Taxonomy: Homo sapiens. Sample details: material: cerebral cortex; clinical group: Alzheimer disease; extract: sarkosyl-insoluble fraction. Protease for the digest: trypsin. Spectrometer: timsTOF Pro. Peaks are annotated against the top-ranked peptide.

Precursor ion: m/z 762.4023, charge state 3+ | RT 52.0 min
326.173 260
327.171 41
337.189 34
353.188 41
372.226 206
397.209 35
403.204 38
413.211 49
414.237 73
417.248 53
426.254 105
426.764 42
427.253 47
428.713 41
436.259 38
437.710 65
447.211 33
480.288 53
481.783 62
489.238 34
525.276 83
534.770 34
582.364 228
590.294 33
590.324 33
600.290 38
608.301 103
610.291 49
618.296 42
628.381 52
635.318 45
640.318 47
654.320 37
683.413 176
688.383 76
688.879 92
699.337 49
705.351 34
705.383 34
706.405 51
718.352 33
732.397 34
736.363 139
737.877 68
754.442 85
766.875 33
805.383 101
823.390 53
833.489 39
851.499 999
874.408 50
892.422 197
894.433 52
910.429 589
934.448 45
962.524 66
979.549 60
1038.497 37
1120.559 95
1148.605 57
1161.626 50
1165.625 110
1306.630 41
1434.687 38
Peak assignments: 326.173 internal PID; 353.188 b(4); 372.226 y(3); 397.209 internal PIDA; 417.248 y(8)-18(2+); 426.254 y(8)(2+); 436.259 internal PLPQ; 582.364 y(5); 590.294 b(7)-18; 608.301 b(7); 683.413 y(6); 688.383 y(13)(2+); 688.879 y(13)(2+) isotope; 718.352 b(8)-18; 736.363 b(8); 754.442 y(7); 805.383 b(9)-18; 823.390 b(9); 833.489 y(8)-18; 851.499 y(8); 892.422 b(10)-18; 910.429 b(10); 962.524 y(9)-17; 979.549 y(9); 1120.559 b(12); 1148.605 y(11)-17; 1165.625 y(11); 1306.630 b(14); 1434.687 b(15)
Sequences that fit:
1. TPGPPSAQSSPIDAQPATPLPQK: 99%
Mods: none | Formula: C100H161N27O34 | Monoisotopic mass: 2284.1699 Da | Mass error: +6.6 ppm | Explained intensity: 72% | Backbone bonds with an ion: 12 of 22 | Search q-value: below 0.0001 | Protein's organism: Homo sapiens | Measured neutral mass: 2284.185 Da